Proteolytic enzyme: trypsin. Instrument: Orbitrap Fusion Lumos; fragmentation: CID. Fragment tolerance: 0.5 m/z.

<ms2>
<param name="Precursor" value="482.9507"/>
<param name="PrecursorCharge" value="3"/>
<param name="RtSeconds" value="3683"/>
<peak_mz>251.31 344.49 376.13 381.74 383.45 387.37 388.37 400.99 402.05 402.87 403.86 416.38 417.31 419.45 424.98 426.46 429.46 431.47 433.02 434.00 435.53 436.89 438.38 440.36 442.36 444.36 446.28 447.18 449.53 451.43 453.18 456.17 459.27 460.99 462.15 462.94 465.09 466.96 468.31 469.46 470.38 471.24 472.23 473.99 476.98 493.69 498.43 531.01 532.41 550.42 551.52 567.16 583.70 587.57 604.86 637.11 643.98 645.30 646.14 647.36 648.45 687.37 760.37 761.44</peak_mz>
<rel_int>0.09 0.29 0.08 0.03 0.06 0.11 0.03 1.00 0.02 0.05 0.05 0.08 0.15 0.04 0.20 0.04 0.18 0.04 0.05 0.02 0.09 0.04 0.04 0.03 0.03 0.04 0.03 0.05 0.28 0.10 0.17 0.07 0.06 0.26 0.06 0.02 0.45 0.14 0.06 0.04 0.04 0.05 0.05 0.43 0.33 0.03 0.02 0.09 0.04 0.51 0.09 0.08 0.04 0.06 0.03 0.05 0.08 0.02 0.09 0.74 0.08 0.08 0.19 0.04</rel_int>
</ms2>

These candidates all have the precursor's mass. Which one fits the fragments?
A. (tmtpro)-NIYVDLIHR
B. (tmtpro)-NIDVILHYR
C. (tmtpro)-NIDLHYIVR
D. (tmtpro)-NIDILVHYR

Option: C; peptide: (tmtpro)-NIDLHYIVR. How many b and y ions does each candidate match? 4 for A, 5 for B, 13 for C and 8 for D.

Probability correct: 0.99
Ions assigned:
400.99 y6^2+
647.36 b3
550.42 y4
476.98 parent-18^3+
344.49 y5^2+
449.53 b5^2+ or y7-18^2+
760.37 b4
387.37 y3
531.01 b6^2+
551.52 y4 13C
687.37 y5
648.45 b3 13C
532.41 b2
761.44 b4 13C
388.37 y3 13C